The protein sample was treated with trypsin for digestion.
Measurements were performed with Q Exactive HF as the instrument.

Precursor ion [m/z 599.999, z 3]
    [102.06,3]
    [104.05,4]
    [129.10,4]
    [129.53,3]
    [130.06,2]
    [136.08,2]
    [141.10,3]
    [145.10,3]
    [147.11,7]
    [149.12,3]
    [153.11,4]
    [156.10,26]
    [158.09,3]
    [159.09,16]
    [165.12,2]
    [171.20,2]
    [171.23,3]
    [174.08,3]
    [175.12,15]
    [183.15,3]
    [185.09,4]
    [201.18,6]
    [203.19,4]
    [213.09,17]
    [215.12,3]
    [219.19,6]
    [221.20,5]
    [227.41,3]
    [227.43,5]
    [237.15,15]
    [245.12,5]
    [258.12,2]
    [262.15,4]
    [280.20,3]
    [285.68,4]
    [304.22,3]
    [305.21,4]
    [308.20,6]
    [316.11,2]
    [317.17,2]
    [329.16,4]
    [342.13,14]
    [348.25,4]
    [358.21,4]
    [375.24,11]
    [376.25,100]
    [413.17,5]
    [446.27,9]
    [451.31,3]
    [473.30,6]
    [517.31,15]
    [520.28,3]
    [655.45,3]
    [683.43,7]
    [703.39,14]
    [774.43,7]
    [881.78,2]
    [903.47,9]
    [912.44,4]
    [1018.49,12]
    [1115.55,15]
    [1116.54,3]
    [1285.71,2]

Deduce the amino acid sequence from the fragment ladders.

With a charge of 3+, the precursor at m/z 599.999 amounts to 1796.975 Da as a neutral molecule.

y ions read from the C-terminal end; the starting point is water plus a proton (19.018):
y1 175.12: +156.10 = R
y2 262.15: +87.03 = S
y4 446.27: +184.12 = possibly A + L/I (order not shown)
y5 517.31: +71.04 = A
y6 703.39: +186.08 = W
y7 774.43: +71.04 = A
y8 903.47: +129.04 = E
y9 1018.49: +115.02 = D
y10 1115.55: +97.06 = P
Step from the last y ion to MH+: 682.43 = a stretch that the mass alone does not identify

b series, read from the N-terminus, beginning at a proton (1.007):
b1 376.25: +375.24 = A with the terminal +304.21
b2 473.30: +97.05 = P
b4 683.43: +210.13 = possibly L/I + P (order not shown)

Result: (+304.21)-AP<gap 210.13>PDEAWA<gap 184.12>SR, incomplete where a mass is shown.

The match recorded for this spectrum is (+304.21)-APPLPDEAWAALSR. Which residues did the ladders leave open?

PL weighs 210.137, for the gap of 210.13.
AL weighs 184.121, for the gap of 184.12.
Whole peptide: calculated 1796.973 Da, measured 1796.975.

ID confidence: confident
Peak annotations: immonium E = 102.06; y1-NH3 = 158.09; immonium W = 159.09; y1 = 175.12; int(PD-CO) = 185.09; int(PD) = 213.09; y2-NH3 = 245.12; int(AW) = 258.12; y2 = 262.15; tag ion = 305.21; int(PPL) = 308.20; int(DEA) = 316.11; int(AWA) = 329.16; int(PDE) = 342.13; a1 = 348.25; y3-NH3 = 358.21; b1 = 376.25; int(PDEA) = 413.17; y4 = 446.27; b2 = 473.30; y5 = 517.31; a4 = 655.45; b4 = 683.43; y6 = 703.39; y7 = 774.43; y8 = 903.47; y9 = 1018.49; y10 = 1115.55